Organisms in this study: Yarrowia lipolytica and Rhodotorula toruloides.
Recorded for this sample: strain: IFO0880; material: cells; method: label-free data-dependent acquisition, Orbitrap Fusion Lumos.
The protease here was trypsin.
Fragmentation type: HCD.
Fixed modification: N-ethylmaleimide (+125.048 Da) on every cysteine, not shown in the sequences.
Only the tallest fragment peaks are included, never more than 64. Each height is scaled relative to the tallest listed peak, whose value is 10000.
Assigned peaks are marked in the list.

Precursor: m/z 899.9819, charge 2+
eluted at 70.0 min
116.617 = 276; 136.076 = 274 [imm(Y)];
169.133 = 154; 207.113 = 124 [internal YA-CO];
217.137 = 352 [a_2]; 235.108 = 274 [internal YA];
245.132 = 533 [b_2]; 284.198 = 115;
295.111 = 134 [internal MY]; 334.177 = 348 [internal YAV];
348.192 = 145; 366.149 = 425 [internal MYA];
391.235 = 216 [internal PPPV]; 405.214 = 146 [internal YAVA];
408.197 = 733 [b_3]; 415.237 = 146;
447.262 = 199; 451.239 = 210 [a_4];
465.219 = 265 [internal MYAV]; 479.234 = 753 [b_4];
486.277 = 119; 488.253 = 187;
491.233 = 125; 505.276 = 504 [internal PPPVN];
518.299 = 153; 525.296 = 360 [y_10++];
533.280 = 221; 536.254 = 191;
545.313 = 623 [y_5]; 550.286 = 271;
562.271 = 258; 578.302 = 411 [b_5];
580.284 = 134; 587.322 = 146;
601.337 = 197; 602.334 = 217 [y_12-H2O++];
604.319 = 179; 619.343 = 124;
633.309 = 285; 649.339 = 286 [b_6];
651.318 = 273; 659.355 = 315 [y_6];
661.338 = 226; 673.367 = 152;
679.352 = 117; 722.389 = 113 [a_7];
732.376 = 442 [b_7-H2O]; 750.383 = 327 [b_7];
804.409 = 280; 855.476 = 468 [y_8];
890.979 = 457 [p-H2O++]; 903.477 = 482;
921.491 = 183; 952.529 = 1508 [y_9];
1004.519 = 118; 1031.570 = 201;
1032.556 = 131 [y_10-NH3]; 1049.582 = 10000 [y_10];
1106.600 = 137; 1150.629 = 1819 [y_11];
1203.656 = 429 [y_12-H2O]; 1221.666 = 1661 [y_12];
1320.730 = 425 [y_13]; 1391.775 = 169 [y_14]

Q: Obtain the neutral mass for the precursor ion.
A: Neutral mass = 2 × (m/z − 1.00728) = 1797.949 Da.

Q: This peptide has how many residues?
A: The peptide has 17 residues.

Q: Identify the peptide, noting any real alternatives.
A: LMYAVATPPPVNPAMVK [99%]

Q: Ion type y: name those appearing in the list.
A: y5, y6, y8, y9, y10, y11, y12, y13 and y14.